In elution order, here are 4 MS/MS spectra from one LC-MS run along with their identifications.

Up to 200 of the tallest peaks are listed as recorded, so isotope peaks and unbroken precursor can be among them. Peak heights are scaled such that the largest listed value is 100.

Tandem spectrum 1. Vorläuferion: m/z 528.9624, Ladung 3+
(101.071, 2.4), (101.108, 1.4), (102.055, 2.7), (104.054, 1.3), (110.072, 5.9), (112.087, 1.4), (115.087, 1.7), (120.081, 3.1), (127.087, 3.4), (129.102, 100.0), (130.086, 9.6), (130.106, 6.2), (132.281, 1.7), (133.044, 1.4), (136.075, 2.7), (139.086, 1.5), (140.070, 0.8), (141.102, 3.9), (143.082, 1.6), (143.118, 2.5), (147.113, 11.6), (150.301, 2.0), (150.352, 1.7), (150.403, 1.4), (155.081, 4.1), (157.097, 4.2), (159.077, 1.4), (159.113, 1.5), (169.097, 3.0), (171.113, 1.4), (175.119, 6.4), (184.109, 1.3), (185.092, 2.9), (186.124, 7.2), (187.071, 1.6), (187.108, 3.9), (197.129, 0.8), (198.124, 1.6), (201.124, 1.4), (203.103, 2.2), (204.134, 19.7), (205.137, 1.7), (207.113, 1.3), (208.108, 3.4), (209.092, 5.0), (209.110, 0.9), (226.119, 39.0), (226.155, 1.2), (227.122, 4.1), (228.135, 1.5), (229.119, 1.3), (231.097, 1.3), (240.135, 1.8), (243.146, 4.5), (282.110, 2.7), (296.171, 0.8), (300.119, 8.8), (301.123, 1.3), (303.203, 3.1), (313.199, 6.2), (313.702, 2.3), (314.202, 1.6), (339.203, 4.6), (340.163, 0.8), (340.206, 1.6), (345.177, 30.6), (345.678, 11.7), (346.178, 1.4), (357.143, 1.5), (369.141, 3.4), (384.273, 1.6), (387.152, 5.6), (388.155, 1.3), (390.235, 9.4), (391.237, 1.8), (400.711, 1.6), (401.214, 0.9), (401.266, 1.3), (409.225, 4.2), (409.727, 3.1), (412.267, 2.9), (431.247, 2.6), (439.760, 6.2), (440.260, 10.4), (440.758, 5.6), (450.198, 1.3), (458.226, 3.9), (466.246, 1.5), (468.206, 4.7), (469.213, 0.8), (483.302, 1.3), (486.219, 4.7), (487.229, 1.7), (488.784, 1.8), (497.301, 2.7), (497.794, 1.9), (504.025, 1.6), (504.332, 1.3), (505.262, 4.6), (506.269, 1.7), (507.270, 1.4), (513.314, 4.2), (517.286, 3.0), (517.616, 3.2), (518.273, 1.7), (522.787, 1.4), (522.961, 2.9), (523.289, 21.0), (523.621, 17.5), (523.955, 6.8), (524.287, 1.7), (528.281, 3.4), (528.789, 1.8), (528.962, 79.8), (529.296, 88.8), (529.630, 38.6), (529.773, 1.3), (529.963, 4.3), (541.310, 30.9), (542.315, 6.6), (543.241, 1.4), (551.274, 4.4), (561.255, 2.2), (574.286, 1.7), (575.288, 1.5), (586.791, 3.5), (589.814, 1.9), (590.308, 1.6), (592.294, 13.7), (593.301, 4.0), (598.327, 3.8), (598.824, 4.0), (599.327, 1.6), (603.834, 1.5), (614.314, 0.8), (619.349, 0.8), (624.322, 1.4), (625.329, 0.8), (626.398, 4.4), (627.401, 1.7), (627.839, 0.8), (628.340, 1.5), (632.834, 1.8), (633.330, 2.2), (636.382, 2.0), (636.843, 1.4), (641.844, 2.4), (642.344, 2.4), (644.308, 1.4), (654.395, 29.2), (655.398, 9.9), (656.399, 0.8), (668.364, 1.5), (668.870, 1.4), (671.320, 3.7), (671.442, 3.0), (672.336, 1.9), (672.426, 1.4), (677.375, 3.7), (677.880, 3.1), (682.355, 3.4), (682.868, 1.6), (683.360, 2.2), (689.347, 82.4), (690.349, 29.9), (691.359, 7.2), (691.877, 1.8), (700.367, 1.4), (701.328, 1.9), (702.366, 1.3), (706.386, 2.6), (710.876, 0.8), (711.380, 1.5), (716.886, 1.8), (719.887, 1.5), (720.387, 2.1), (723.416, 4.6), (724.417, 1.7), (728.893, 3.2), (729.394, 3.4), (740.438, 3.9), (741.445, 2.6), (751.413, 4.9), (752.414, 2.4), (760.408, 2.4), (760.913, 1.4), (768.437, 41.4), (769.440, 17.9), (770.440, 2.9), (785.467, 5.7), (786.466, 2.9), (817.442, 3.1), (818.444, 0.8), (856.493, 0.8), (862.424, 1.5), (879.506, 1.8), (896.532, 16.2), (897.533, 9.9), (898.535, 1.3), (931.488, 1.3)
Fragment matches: K immonium = 101.108; E immonium = 102.055; R-NH3 immonium = 112.087; a2+ = 129.102; y1-NH3+ = 130.086; a2+ isotope = 130.106; b2-H2O+ = 139.086; y1+ = 147.113; b2+ = 157.097; internal-PS = 185.092; y2-H2O+ = 186.124; y2-NH3+ = 187.108; b4-NH3++ = 198.124; internal-VE-CO = 201.124; y2+ = 204.134; y2+ isotope = 205.137; internal-KP = 226.155; internal-LN = 228.135; internal-VE = 229.119; internal-NK = 243.146; internal-PSD-H2O = 282.110; b3-NH3+ = 296.171; internal-PSD = 300.119; internal-PSD isotope = 301.123; y3+ = 303.203; b3+ = 313.199; b3+ isotope = 314.202; y7++ = 345.177; y7++ isotope = 345.678; y7++ 2nd isotope = 346.178; a4+ = 384.273; internal-PSDS = 387.152; internal-PSDS isotope = 388.155; y4+ = 390.235; y4+ isotope = 391.237; y8-NH3++ = 400.711; y8-NH3++ isotope = 401.214; y8++ = 409.225; y8++ isotope = 409.727; b4+ = 412.267; b8-H2O++ = 439.760; b8-NH3++ = 440.260; b8-NH3++ isotope = 440.758; y9++ = 466.246; internal-PSDSV = 486.219; b9-NH3++ = 488.784; b9++ = 497.301; y5+ = 505.262; y5+ isotope = 506.269; a5+ = 513.314; y10++ = 522.787; prec-H2O+++ = 522.961; prec-NH3+++ = 523.289; prec-NH3+++ isotope = 523.621; prec-NH3+++ 2nd isotope = 523.955; prec-NH3+++ 3rd isotope = 524.287; prec+++ = 528.962; prec+++ isotope = 529.296; prec+++ 2nd isotope = 529.630; prec+++ 3rd isotope = 529.963; b5+ = 541.310; b5+ isotope = 542.315; internal-PSDSVG = 543.241; y6-H2O+ = 574.286; b11-NH3++ = 589.814; y6+ = 592.294; y6+ isotope = 593.301; b11++ = 598.327; b11++ isotope = 598.824; b11++ 2nd isotope = 599.327; a6+ = 626.398; a6+ isotope = 627.401; y12-H2O++ = 627.839; b12-H2O++ = 632.834; b12-NH3++ = 633.330; b6-H2O+ = 636.382; y12++ = 636.843; b12++ = 641.844; b12++ isotope = 642.344; b6+ = 654.395; b6+ isotope = 655.398; b6+ 2nd isotope = 656.399; b13-NH3++ = 682.868; y7+ = 689.347; y7+ isotope = 690.349; y7+ 2nd isotope = 691.359; y13-NH3++ = 706.386; b14-H2O++ = 710.876; b14-NH3++ = 711.380; b14++ = 719.887; b14++ isotope = 720.387; a7+ = 740.438; a7+ isotope = 741.445; b7-NH3+ = 751.413; b7-NH3+ isotope = 752.414; b7+ = 768.437; b7+ isotope = 769.440; b7+ 2nd isotope = 770.440; y8+ = 817.442; y8+ isotope = 818.444; b8-NH3+ = 879.506; b8+ = 896.532; b8+ isotope = 897.533; b8+ 2nd isotope = 898.535; y9+ = 931.488
Match: GVRVELNKPSDSVGK
Estimated confidence: very strong, 99%
Backbone bonds with an ion: 13 of 14

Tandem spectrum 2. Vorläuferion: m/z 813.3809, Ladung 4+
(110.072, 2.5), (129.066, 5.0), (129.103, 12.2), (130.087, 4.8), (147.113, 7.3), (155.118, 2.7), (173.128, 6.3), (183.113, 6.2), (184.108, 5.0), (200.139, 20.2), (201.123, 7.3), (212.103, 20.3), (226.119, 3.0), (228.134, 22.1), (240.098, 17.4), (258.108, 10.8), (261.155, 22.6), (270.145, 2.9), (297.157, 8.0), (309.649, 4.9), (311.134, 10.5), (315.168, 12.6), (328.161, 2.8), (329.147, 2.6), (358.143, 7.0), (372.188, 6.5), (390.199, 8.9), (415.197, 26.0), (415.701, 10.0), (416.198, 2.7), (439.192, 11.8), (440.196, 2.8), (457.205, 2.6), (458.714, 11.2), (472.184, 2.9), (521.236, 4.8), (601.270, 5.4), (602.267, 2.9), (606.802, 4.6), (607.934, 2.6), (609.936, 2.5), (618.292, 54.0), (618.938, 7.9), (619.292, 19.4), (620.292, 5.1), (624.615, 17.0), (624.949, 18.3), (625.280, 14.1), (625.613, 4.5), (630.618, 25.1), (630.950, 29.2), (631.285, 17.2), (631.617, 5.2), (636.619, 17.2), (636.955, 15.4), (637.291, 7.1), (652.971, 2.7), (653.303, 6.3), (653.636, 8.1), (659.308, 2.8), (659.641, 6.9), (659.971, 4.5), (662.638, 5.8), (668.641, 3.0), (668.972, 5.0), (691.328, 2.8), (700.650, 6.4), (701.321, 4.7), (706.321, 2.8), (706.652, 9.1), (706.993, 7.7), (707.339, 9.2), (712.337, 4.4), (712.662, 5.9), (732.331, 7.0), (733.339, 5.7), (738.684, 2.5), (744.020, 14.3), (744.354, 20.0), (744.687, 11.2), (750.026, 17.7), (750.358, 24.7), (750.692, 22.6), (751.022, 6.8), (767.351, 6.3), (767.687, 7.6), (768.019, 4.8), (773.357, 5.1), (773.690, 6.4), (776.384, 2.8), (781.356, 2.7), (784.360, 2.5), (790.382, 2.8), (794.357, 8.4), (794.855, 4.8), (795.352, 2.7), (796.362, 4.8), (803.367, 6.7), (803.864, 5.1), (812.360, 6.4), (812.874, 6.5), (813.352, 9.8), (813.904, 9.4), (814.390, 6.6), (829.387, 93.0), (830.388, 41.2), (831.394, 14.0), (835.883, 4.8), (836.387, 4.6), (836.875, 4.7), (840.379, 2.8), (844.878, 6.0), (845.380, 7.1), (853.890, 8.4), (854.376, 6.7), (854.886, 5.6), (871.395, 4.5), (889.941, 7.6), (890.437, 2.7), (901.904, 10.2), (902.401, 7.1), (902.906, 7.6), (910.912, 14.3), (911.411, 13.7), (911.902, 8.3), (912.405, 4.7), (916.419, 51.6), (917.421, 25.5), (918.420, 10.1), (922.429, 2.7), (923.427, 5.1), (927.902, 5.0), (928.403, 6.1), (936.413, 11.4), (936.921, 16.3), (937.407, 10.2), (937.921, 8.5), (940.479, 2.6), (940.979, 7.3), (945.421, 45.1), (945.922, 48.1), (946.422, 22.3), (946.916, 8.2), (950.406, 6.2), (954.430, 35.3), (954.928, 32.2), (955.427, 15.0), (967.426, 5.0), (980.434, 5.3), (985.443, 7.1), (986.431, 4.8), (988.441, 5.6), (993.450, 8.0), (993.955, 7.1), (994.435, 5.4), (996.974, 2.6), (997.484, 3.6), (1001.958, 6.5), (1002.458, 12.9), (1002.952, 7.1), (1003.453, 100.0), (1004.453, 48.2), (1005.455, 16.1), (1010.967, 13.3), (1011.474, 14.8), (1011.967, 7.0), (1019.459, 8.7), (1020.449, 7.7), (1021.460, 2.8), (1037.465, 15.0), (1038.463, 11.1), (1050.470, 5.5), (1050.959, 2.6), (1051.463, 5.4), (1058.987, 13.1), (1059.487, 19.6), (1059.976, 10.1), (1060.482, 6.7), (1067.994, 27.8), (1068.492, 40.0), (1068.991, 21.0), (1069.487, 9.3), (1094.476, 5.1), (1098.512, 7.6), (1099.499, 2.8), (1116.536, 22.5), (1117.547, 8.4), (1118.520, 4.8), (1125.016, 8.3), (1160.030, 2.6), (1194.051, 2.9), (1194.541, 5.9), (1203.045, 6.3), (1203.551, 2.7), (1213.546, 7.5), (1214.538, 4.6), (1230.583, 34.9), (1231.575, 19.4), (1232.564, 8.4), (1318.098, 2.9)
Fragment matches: H immonium = 110.072; y1-H2O+ = 129.103; y1-NH3+ = 130.087; y1+ = 147.113; internal-SL-CO = 173.128; internal-SL-H2O = 183.113; internal-PN-CO = 184.108; internal-LN-CO = 200.139; internal-SL = 201.123; internal-PN = 212.103; internal-LN = 228.134; b2-H2O+ = 240.098; b2+ = 258.108; y2+ = 261.155; internal-NSL-H2O = 297.157; y5++ = 309.649; b3-H2O+ = 311.134; internal-NSL = 315.168; internal-QAQ = 328.161; b3+ = 329.147; internal-PME = 358.143; y3-H2O+ = 372.188; y3+ = 390.199; y7++ = 415.197; y7++ isotope = 415.701; y7++ 2nd isotope = 416.198; b4-H2O+ = 439.192; internal-PNPM = 440.196; b4+ = 457.205; y8++ = 458.714; internal-NPME = 472.184; y4+ = 521.236; y5-NH3+ = 601.270; y5+ = 618.292; y5+ isotope = 619.292; y5+ 2nd isotope = 620.292; b18+++ = 636.619; b18+++ isotope = 636.955; b18+++ 2nd isotope = 637.291; b6+ = 707.339; b20+++ = 712.337; y6+ = 732.331; y6+ isotope = 733.339; y21+++ = 738.684; b21+++ = 750.026; b21+++ isotope = 750.358; b21+++ 2nd isotope = 750.692; b21+++ 3rd isotope = 751.022; b15-H2O++ = 794.357; b15-H2O++ isotope = 794.855; b15-H2O++ 2nd isotope = 795.352; b15++ = 803.367; b15++ isotope = 803.864; y7+ = 829.387; y7+ isotope = 830.388; y7+ 2nd isotope = 831.394; b16-H2O++ = 844.878; b16-NH3++ = 845.380; b16++ = 853.890; b17-H2O++ = 901.904; b17-H2O++ isotope = 902.401; b17-H2O++ 2nd isotope = 902.906; b17++ = 910.912; b17++ isotope = 911.411; y8+ = 916.419; y8+ isotope = 917.421; y8+ 2nd isotope = 918.420; b8+ = 922.429; b18-H2O++ = 945.421; b18-H2O++ isotope = 945.922; b18-H2O++ 2nd isotope = 946.422; b18-H2O++ 3rd isotope = 946.916; b18++ = 954.430; b18++ isotope = 954.928; b18++ 2nd isotope = 955.427; y9-H2O+ = 985.443; y9-NH3+ = 986.431; b19-H2O++ = 1001.958; b19-NH3++ = 1002.458; b19-NH3++ isotope = 1002.952; y9+ = 1003.453; y9+ isotope = 1004.453; y9+ 2nd isotope = 1005.455; b19++ = 1010.967; b19++ isotope = 1011.474; b19++ 2nd isotope = 1011.967; b9-H2O+ = 1019.459; b9-NH3+ = 1020.449; b9-NH3+ isotope = 1021.460; b9+ = 1037.465; b9+ isotope = 1038.463; b20-H2O++ = 1058.987; b20-NH3++ = 1059.487; b20++ = 1067.994; b20++ isotope = 1068.492; b20++ 2nd isotope = 1068.991; b20++ 3rd isotope = 1069.487; b10+ = 1094.476; y10-NH3+ = 1099.499; y10+ = 1116.536; y10+ isotope = 1117.547; b23-NH3++ = 1203.045; b23-NH3++ isotope = 1203.551; y11-NH3+ = 1213.546; y11+ = 1230.583
Match: EQAQIHNTDGPKN(+0.98)GNTNSLNLSSPNPMENK
Estimated confidence: strong, 85%
Alternatives: EQAQIHNTDGPKNGN(+0.98)TNSLNLSSPNPMENK - very weak, 15%
These differ only in where the modification sits.
Backbone bonds with an ion: 22 of 29

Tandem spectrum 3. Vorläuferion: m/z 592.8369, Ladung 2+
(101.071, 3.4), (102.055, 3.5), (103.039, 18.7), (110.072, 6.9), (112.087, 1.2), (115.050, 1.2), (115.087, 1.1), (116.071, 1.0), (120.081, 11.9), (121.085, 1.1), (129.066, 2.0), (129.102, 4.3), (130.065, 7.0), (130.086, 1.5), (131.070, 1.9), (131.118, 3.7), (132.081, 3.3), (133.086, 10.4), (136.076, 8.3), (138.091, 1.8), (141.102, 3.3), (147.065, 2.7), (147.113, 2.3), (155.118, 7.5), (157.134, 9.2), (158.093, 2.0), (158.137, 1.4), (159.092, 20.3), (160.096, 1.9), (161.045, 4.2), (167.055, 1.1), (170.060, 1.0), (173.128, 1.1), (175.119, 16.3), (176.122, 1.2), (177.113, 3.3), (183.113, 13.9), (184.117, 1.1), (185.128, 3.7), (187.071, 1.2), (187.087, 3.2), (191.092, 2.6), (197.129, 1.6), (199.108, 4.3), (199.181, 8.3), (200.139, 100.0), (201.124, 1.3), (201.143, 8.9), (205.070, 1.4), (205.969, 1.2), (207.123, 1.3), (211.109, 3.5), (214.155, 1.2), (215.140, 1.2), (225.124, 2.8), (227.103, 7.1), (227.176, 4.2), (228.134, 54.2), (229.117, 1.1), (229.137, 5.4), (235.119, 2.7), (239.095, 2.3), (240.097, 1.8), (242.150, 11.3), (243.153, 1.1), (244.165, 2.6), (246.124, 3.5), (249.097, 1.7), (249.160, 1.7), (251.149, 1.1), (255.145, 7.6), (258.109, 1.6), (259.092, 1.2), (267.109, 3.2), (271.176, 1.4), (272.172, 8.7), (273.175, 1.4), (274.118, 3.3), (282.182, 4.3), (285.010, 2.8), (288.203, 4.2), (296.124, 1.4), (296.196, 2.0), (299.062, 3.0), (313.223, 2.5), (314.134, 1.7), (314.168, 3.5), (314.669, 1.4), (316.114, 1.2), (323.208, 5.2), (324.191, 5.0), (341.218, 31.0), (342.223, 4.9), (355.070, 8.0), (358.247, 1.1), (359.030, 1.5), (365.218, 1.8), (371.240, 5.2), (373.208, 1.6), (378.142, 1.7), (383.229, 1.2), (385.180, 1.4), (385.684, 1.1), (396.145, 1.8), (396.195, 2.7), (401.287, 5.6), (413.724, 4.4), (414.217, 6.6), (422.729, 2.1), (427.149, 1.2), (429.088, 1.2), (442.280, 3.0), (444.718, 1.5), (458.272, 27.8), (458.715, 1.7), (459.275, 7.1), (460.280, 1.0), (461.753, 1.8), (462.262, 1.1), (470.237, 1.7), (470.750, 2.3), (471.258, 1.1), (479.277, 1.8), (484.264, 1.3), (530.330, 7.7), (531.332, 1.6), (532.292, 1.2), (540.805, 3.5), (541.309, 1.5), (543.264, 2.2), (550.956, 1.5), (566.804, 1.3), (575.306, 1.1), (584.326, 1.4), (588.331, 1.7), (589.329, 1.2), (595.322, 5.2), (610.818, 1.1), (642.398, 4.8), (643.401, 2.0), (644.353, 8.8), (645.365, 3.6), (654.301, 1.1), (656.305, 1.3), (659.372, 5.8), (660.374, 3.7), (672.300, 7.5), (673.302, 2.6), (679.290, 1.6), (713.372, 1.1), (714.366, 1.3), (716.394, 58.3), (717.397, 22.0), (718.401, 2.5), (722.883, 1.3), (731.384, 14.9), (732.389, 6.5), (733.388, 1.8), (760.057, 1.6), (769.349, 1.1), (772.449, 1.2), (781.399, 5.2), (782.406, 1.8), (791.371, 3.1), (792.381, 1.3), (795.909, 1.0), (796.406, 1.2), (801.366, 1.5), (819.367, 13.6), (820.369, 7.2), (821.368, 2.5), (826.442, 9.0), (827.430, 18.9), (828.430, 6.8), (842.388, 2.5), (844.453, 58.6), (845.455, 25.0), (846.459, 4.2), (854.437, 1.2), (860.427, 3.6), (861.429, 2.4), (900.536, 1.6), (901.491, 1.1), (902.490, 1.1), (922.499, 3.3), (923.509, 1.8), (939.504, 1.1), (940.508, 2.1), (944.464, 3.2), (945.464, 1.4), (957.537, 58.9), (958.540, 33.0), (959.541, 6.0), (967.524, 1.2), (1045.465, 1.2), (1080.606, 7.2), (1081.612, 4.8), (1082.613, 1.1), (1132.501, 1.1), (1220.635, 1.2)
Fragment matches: Q immonium = 101.071; E immonium = 102.055; R-NH3 immonium = 112.087; y1-NH3+ = 158.093; y1+ = 175.119; y1+ isotope = 176.122; internal-GE = 187.071; internal-LL-CO = 199.181; a2+ = 200.139; a2+ isotope = 201.143; b2-NH3+ = 211.109; internal-LQ-CO = 214.155; internal-LL = 227.176; b2+ = 228.134; b2+ isotope = 229.137; internal-LQ = 242.150; internal-LQ isotope = 243.153; internal-EE = 259.092; y2-NH3+ = 271.176; y2+ = 288.203; a3+ = 313.223; internal-GEE = 316.114; b3-H2O+ = 323.208; b3-NH3+ = 324.191; b3+ = 341.218; b3+ isotope = 342.223; y3+ = 401.287; y7-H2O++ = 413.724; y7-NH3++ = 414.217; y7++ = 422.729; y8++ = 479.277; y4+ = 530.330; y4+ isotope = 531.332; prec-NH3++ = 584.326; y5+ = 659.372; y5+ isotope = 660.374; y6+ = 716.394; y6+ isotope = 717.397; y6+ 2nd isotope = 718.401; y7-H2O+ = 826.442; y7-NH3+ = 827.430; y7-NH3+ isotope = 828.430; y7+ = 844.453; y7+ isotope = 845.455; y7+ 2nd isotope = 846.459; y8-NH3+ = 940.508; y8+ = 957.537; y8+ isotope = 958.540; y8+ 2nd isotope = 959.541
Match: NLLQGEELLR
Estimated confidence: very strong, 99%
Backbone bonds with an ion: 8 of 9

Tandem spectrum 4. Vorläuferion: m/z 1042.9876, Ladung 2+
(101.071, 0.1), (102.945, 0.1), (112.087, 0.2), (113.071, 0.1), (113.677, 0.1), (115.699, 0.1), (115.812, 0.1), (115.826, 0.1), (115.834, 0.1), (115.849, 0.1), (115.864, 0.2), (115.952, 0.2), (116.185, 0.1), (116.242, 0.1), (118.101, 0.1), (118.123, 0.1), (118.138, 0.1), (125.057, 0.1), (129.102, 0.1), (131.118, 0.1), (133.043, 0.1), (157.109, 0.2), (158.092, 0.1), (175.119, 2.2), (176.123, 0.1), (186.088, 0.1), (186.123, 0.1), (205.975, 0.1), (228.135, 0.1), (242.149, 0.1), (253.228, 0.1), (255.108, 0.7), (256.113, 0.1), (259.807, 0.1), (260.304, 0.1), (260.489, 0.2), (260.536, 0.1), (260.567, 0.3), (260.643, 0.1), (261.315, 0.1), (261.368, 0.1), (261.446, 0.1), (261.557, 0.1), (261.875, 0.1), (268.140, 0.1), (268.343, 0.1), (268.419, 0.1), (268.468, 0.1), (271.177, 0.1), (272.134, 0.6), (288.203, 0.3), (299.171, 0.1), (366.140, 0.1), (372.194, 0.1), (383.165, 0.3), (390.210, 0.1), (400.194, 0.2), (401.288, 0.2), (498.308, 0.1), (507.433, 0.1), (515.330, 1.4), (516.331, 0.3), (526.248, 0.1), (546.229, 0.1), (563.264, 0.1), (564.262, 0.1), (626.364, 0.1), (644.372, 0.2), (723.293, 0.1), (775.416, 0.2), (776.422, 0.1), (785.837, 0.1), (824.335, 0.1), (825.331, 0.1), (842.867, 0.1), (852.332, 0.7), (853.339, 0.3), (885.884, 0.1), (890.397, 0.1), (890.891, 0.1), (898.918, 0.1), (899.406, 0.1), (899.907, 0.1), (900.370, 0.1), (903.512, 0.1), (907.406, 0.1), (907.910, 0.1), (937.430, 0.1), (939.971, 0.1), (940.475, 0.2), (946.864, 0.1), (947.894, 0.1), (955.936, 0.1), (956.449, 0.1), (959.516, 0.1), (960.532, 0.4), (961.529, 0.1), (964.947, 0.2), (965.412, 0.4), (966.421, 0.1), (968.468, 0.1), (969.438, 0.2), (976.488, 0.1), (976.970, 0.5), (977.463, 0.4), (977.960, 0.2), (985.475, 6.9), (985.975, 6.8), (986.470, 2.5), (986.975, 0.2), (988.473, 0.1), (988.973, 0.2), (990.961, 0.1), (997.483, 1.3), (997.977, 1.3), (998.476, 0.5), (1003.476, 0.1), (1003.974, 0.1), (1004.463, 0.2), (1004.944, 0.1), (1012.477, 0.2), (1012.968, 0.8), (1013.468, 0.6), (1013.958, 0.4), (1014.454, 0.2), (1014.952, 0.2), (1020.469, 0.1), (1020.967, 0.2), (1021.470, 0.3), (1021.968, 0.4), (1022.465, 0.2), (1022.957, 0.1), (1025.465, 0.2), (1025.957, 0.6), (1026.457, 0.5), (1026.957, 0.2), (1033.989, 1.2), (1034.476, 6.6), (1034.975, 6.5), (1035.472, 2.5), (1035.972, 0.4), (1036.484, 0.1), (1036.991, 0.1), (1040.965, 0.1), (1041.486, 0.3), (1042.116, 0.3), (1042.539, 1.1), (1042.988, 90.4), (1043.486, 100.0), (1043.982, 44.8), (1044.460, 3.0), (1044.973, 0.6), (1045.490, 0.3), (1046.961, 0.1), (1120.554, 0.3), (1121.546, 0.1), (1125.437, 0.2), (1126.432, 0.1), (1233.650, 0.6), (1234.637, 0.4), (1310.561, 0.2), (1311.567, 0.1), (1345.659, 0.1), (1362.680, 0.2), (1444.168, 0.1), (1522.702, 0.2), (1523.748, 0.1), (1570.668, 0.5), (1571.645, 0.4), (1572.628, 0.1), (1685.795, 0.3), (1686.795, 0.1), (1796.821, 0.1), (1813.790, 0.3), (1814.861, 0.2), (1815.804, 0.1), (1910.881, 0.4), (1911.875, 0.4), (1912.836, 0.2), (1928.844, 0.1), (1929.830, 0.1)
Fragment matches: Q immonium = 101.071; R-NH3 immonium = 112.087; C(cam) immonium = 133.043; y1-H2O+ = 157.109; y1-NH3+ = 158.092; y1+ = 175.119; y1+ isotope = 176.123; internal-GK = 186.123; internal-NL = 228.135; b2-NH3+ = 255.108; b2-NH3+ isotope = 256.113; y2-NH3+ = 271.177; b2+ = 272.134; y2+ = 288.203; a3+ = 372.194; b3-NH3+ = 383.165; b3+ = 400.194; y3+ = 401.288; y4-NH3+ = 498.308; y4+ = 515.330; y4+ isotope = 516.331; b4-NH3+ = 546.229; b4+ = 563.264; b4+ isotope = 564.262; y5-H2O+ = 626.364; y5+ = 644.372; b5+ = 723.293; y6+ = 775.416; y6+ isotope = 776.422; b12++ = 785.837; a6+ = 824.335; a6+ isotope = 825.331; b6+ = 852.332; b6+ isotope = 853.339; b14-H2O++ = 890.397; b14-H2O++ isotope = 890.891; y14-NH3++ = 898.918; b14++ = 899.406; b14++ isotope = 899.907; y7+ = 903.512; b15++ = 955.936; y8+ = 960.532; y8+ isotope = 961.529; b7+ = 965.412; b7+ isotope = 966.421; y15-NH3++ = 976.970; y15-NH3++ isotope = 977.463; y15-NH3++ 2nd isotope = 977.960; y15++ = 985.475; y15++ isotope = 985.975; y15++ 2nd isotope = 986.470; y15++ 3rd isotope = 986.975; prec-H2O++ = 1033.989; prec-NH3++ = 1034.476; prec-NH3++ isotope = 1034.975; prec-NH3++ 2nd isotope = 1035.472; prec-NH3++ 3rd isotope = 1035.972; prec++ = 1042.988; prec++ isotope = 1043.486; prec++ 2nd isotope = 1043.982; y9+ = 1120.554; b8+ = 1125.437; b8+ isotope = 1126.432; y10+ = 1233.650; b10+ = 1310.561; b10+ isotope = 1311.567; y11-NH3+ = 1345.659; y11+ = 1362.680; y12+ = 1522.702; b12+ = 1570.668; y13+ = 1685.795; y13+ isotope = 1686.795; y14-NH3+ = 1796.821; b15+ = 1910.881; b15+ isotope = 1911.875
Match: DRQYC(+57.02)ELC(+57.02)GKMENLLR
Estimated confidence: very strong, 99%
Backbone bonds with an ion: 15 of 15

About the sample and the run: Derived from Homo sapiens. Recorded for this sample: strain: HEK293T; medium: DMEM with 10% fetal calf serum and 2 mM glutamine; method: Q Exactive, HCD, label-free. Peptides were generated by digestion with trypsin. Tandem mass spectra were obtained by HCD.